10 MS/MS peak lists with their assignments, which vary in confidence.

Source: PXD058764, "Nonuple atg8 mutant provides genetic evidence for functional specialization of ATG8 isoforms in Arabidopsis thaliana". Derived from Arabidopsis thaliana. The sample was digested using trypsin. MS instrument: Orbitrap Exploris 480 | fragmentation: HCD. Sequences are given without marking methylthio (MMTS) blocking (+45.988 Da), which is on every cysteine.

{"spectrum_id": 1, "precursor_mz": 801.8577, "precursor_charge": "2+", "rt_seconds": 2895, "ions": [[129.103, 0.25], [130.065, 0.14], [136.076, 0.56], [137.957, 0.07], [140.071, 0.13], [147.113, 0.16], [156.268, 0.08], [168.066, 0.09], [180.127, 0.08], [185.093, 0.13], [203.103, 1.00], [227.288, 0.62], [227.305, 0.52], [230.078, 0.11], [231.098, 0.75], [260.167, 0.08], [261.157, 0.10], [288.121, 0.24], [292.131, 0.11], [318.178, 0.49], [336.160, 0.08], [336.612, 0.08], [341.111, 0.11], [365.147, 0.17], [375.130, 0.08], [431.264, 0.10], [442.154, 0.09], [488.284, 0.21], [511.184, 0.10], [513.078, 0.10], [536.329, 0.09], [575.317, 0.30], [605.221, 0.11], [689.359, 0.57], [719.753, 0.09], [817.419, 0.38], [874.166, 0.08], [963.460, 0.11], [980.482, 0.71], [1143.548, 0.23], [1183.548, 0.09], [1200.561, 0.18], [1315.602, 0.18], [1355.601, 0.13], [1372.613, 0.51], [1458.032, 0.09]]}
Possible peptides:
1. TEGN(+0.98)GYYQNSGIGNK, very likely, 90%
Identified fragments:
- y_1-18, 129.10
- imm. Y, 136.08
- y_1, 147.11
- a_2, 203.10
- int. GN(+0.98)G, 230.08
- b_2, 231.10
- y_2, 261.16
- b_3, 288.12
- int. YQ, 292.13
- y_3, 318.18
- y_4, 431.26
- b_5-18, 442.15
- y_5, 488.28
- y_6, 575.32
- b_6-18, 605.22
- y_7, 689.36
- y_8, 817.42
- y_9-17, 963.46
- y_9, 980.48
- y_10, 1143.55
- y_11-17, 1183.55
- y_11, 1200.56
- y_12, 1315.60
- y_13-17, 1355.60
- y_13, 1372.61

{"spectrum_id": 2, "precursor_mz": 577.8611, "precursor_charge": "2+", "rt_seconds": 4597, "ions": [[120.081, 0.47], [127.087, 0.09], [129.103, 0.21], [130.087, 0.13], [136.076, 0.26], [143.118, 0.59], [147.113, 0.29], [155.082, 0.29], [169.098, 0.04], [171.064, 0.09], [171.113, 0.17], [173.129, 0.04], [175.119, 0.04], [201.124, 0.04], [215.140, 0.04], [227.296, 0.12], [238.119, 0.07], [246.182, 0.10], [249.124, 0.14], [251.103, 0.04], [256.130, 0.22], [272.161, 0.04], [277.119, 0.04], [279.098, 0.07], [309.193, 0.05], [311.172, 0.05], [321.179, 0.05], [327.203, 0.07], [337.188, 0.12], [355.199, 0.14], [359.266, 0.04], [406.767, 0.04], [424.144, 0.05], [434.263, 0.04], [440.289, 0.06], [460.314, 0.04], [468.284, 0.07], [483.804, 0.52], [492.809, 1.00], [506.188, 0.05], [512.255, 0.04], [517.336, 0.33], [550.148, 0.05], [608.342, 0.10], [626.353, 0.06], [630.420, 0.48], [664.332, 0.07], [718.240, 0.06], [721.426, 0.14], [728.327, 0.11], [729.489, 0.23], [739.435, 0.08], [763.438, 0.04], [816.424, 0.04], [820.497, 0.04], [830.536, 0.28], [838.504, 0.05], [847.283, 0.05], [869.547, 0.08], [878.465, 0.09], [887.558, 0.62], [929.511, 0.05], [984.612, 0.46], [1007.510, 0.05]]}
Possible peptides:
1. AVPGTVLGTLVK, near certain, 99%
Identified fragments:
- int. PG-28, 127.09
- y_1-18, 129.10
- y_1-17, 130.09
- a_2, 143.12
- y_1, 147.11
- int. PG, 155.08
- b_2, 171.11
- int. TV-28, 173.13
- int. TV, 201.12
- int. TL, 215.14
- int. PGT-18, 238.12
- y_2, 246.18
- int. PGT, 256.13
- int. LGT, 272.16
- int. VPGT, 355.20
- y_3, 359.27
- y_8-18^2, 406.77
- y_4, 460.31
- int. PGTVL, 468.28
- y_10-18^2, 483.80
- y_10^2, 492.81
- y_5, 517.34
- y_6, 630.42
- y_7, 729.49
- y_8, 830.54
- y_9-18, 869.55
- y_9, 887.56
- y_10, 984.61

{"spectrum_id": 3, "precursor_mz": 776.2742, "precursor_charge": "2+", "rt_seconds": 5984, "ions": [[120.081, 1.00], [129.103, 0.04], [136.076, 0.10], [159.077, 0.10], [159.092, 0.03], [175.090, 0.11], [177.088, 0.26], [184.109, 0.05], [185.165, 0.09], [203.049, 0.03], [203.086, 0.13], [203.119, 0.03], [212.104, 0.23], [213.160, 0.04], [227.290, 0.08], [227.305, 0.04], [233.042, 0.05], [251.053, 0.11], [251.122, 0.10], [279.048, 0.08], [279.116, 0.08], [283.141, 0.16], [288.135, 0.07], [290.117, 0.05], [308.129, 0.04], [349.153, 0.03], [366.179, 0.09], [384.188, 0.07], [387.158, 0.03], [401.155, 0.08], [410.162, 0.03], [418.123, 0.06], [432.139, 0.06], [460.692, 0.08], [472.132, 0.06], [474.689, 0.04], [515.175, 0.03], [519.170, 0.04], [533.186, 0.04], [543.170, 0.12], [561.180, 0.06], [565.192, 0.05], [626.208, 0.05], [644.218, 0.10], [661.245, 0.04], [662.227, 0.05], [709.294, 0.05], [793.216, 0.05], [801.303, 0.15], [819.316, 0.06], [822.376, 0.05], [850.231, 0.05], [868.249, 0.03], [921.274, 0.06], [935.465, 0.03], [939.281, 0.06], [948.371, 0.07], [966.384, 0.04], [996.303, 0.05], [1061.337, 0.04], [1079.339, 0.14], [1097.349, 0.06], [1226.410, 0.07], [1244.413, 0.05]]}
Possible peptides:
1. ECPNATCGAGTFMAS, near certain, 99%
Identified fragments:
- imm. F, 120.08
- y_2-18, 159.08
- int. MA-28, 175.09
- y_2, 177.09
- int. PN-28, 184.11
- int. MA, 203.09
- int. PN, 212.10
- a_2, 251.05
- int. FM-28, 251.12
- b_2, 279.05
- int. FM, 279.12
- int. PNA, 283.14
- y_3-18, 290.12
- y_3, 308.13
- int. PNAT, 384.19
- int. CPNA, 432.14
- b_4-18, 472.13
- a_5, 533.19
- b_5-18, 543.17
- b_5, 561.18
- b_6-18, 644.22
- b_6, 662.23
- b_7-18, 793.22
- b_8-18, 850.23
- b_8, 868.25
- b_9-18, 921.27
- b_9, 939.28
- b_10, 996.30
- b_11-18, 1079.34
- b_11, 1097.35
- b_12-18, 1226.41
- b_12, 1244.41

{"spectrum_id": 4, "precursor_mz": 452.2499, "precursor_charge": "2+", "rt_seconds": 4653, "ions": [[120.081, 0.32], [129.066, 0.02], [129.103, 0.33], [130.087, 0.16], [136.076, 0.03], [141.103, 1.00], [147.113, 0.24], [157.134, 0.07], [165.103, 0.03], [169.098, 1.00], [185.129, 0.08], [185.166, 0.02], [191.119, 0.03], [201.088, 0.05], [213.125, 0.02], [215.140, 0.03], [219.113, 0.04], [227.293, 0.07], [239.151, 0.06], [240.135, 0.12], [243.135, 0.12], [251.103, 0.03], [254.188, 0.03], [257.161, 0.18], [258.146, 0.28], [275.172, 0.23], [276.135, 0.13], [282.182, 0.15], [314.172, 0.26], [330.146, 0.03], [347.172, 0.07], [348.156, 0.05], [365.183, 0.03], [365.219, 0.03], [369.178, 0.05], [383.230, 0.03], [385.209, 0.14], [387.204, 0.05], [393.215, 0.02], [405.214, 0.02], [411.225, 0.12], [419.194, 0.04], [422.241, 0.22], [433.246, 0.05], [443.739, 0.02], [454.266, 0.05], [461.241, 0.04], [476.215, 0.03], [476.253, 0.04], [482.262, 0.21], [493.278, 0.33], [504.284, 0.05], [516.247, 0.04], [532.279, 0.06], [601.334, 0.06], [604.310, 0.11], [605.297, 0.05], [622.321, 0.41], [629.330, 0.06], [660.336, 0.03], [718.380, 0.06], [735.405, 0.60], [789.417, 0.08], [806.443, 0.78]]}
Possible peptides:
1. PAIEAFQK, near certain, 99%
Identified fragments:
- imm. F, 120.08
- y_1-18, 129.10
- y_1-17, 130.09
- a_2, 141.10
- y_1, 147.11
- int. AI-28, 157.13
- b_2, 169.10
- int. AI, 185.13
- int. AF-28, 191.12
- int. EA, 201.09
- int. IE-28, 215.14
- int. AF, 219.11
- int. IE, 243.14
- a_3, 254.19
- y_2-18, 257.16
- y_2-17, 258.15
- y_2, 275.17
- int. FQ, 276.14
- b_3, 282.18
- int. AIE, 314.17
- int. EAF-18, 330.15
- int. AFQ, 347.17
- int. EAF, 348.16
- a_4, 383.23
- int. AIEA, 385.21
- b_4-18, 393.22
- y_3-17, 405.21
- b_4, 411.23
- y_3, 422.24
- precursor-17^2, 443.74
- a_5, 454.27
- int. IEAF, 461.24
- int. EAFQ, 476.22
- y_4-17, 476.25
- b_5, 482.26
- y_4, 493.28
- a_6, 601.33
- y_5-18, 604.31
- y_5-17, 605.30
- y_5, 622.32
- b_6, 629.33
- y_6-17, 718.38
- y_6, 735.41
- y_7-17, 789.42
- y_7, 806.44

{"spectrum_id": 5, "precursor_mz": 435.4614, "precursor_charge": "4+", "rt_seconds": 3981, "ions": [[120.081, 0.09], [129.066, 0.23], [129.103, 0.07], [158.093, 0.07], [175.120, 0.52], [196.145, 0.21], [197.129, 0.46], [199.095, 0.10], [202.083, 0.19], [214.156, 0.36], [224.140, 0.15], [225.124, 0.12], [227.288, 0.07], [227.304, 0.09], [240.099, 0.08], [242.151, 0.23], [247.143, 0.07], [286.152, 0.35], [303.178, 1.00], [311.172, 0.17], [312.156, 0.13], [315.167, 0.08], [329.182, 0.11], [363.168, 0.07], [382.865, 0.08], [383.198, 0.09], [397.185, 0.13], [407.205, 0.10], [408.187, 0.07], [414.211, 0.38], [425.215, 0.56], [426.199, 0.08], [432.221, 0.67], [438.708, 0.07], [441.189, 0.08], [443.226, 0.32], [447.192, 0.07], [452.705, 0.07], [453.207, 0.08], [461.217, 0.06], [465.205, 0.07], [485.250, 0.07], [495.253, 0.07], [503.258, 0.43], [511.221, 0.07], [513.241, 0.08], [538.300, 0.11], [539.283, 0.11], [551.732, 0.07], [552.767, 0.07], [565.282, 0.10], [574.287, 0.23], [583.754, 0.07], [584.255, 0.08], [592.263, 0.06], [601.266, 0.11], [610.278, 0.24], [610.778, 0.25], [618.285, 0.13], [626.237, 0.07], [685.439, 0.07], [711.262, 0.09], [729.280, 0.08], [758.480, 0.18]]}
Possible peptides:
1. QISNLQQSISDAEQR with a sodium ion in place of a proton (+21.982 Da) (unlocalised), very likely, 90%
Identified fragments:
- y_1-17, 158.09
- y_1, 175.12
- int. SN, 202.08
- a_2, 214.16
- b_2-18, 224.14
- b_2-17, 225.12
- b_2, 242.15
- y_2-17, 286.15
- y_2, 303.18
- b_3-18, 311.17
- b_3-17, 312.16
- int. ISN, 315.17
- b_3, 329.18
- y_3-18, 414.21
- b_4-18, 425.22
- b_4-17, 426.20
- y_3, 432.22
- b_4, 443.23
- y_4-18, 485.25
- y_4, 503.26
- b_5-18, 538.30
- b_5-17, 539.28
- y_10-17^2, 583.75
- y_10-17^2 iso1, 584.26

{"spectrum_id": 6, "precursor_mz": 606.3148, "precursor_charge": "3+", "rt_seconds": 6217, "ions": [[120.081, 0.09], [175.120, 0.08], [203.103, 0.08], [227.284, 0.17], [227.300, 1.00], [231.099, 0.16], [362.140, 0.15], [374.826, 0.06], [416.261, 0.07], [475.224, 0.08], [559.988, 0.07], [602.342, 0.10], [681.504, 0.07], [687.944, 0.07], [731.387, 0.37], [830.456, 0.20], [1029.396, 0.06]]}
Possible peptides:
1. TEMIVGQDLVEWQIR, near certain, 99%
Identified fragments:
- y_1, 175.12
- a_2, 203.10
- b_2, 231.10
- b_3, 362.14
- y_3, 416.26
- b_4, 475.22
- y_4, 602.34
- y_5, 731.39
- y_6, 830.46

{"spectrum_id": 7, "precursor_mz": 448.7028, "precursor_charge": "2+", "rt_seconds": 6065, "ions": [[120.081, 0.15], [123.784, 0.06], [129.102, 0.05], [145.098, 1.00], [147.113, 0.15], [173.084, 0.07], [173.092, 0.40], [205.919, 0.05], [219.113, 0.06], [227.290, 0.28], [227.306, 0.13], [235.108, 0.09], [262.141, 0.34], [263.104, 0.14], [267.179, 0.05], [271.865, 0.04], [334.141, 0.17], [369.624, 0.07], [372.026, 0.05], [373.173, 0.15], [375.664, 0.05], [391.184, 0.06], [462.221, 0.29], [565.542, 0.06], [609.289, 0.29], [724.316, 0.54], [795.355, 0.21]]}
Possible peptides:
1. TADFAEDK, near certain, 99%
Identified fragments:
- imm. F, 120.08
- y_1-18, 129.10
- a_2, 145.10
- y_1, 147.11
- b_2, 173.09
- int. FA, 219.11
- int. DF-28, 235.11
- y_2, 262.14
- int. DF, 263.10
- int. ADF, 334.14
- y_3-18, 373.17
- y_3, 391.18
- y_4, 462.22
- y_5, 609.29
- y_6, 724.32
- y_7, 795.36

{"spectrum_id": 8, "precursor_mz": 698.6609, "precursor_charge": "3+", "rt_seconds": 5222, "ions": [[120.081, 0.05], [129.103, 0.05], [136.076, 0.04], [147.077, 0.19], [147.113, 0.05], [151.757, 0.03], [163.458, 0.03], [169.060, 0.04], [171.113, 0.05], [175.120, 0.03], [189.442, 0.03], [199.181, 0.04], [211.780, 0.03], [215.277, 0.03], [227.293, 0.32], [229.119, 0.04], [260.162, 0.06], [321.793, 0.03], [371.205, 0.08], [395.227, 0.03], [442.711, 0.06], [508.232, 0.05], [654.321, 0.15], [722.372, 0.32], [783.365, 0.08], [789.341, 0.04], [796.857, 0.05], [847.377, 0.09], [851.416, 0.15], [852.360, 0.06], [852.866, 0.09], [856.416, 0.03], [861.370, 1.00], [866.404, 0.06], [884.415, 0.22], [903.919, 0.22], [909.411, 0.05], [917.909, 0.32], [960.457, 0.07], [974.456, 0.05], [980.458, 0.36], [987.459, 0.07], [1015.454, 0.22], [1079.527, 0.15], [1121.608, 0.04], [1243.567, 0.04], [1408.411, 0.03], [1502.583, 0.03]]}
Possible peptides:
1. VDRPADETMVEEPTEIIGA, carrying a sodium ion in place of a proton (+21.982 Da) at an undetermined site, very likely, 90%
Identified fragments:
- y_2, 147.08
- int. IG, 171.11
- int. VE, 229.12
- y_3, 260.16
- b_3, 371.21
- b_8^2, 442.71
- b_9^2, 508.23
- b_6, 654.32
- b_7, 783.37
- b_14^2, 796.86
- y_8, 851.42
- b_15-18^2, 852.36
- b_15-17^2, 852.87
- a_8, 856.42
- b_15^2, 861.37
- b_8-18, 866.40
- b_8, 884.42
- b_16^2, 917.91
- b_17^2, 974.46
- y_9, 980.46
- a_9, 987.46
- b_9, 1015.45
- y_10, 1079.53
- b_11, 1243.57

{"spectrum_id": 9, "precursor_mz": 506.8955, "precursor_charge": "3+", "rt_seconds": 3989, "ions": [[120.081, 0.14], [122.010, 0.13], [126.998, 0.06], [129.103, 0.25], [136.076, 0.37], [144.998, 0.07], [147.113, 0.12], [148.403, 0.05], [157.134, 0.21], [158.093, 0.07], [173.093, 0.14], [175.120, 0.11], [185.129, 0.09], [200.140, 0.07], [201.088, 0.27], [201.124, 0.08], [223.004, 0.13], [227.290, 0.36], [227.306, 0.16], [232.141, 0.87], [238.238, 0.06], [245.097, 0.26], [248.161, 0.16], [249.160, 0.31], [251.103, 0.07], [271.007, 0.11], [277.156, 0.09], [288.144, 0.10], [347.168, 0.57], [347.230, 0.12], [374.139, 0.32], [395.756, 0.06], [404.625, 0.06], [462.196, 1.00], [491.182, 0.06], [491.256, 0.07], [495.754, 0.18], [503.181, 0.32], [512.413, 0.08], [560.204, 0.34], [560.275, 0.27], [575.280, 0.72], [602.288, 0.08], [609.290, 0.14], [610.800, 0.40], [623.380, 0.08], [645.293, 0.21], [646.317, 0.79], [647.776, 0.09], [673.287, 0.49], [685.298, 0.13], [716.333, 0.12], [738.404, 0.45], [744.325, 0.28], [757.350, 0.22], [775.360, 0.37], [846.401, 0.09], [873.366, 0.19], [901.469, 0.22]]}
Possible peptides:
1. PM(+15.99)EEGLAEAIDDGR, very likely, 90%
2. P(+15.99)MEEGLAEAIDDGR, long shot, 5%
Identified fragments for the leading candidate:
- int. LA-28, 157.13
- y_1-17, 158.09
- int. AE-28, 173.09
- y_1, 175.12
- int. LA, 185.13
- int. AE, 201.09
- y_2, 232.14
- b_2, 245.10
- y_5^2, 288.14
- y_3, 347.17
- b_3, 374.14
- y_4, 462.20
- b_4, 503.18
- b_5, 560.20
- y_5, 575.28
- b_6-64, 609.29
- a_6, 645.29
- y_6, 646.32
- b_6, 673.29
- a_7, 716.33
- b_7, 744.33
- y_7-18, 757.35
- y_7, 775.36
- y_8, 846.40
- b_8, 873.37

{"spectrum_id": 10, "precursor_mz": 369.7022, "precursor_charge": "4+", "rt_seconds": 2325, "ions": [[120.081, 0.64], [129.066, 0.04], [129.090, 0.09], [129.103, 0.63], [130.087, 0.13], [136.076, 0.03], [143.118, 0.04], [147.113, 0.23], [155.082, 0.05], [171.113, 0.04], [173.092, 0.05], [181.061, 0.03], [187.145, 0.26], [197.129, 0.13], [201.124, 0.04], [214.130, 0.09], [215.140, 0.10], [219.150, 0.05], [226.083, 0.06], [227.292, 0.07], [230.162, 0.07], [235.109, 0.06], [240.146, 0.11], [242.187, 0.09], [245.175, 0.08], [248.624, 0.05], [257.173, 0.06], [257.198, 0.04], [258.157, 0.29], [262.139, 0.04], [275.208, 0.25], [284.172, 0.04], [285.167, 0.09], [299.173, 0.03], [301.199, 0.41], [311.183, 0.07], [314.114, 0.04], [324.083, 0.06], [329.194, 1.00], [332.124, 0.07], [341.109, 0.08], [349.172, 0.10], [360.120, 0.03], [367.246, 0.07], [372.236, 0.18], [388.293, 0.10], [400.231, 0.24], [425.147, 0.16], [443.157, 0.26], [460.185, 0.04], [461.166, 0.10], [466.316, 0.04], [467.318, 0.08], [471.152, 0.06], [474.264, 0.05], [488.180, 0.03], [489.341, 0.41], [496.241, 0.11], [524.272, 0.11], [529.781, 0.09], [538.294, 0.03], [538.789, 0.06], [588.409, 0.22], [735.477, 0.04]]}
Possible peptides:
1. RTAAEN(-17.03)DFVTLKK, likely, 75%
Identified fragments:
- imm. F, 120.08
- y_1-18, 129.10
- y_1-17, 130.09
- y_1, 147.11
- int. TA-18, 155.08
- int. TA, 173.09
- int. TL-28, 187.15
- int. TL-18, 197.13
- int. VT, 201.12
- int. TL, 215.14
- a_2, 230.16
- b_2-18, 240.15
- int. LK, 242.19
- y_4^2, 245.18
- y_2-18, 257.20
- b_2, 258.16
- y_2, 275.21
- y_7^3, 284.17
- a_3, 301.20
- b_3-18, 311.18
- b_3, 329.19
- int. N(-17.03)DF, 360.12
- a_4, 372.24
- y_3, 388.29
- b_4, 400.23
- y_8^2, 474.26
- y_4, 489.34
- y_9-18^2, 529.78
- y_9^2, 538.79
- y_5, 588.41
- y_6, 735.48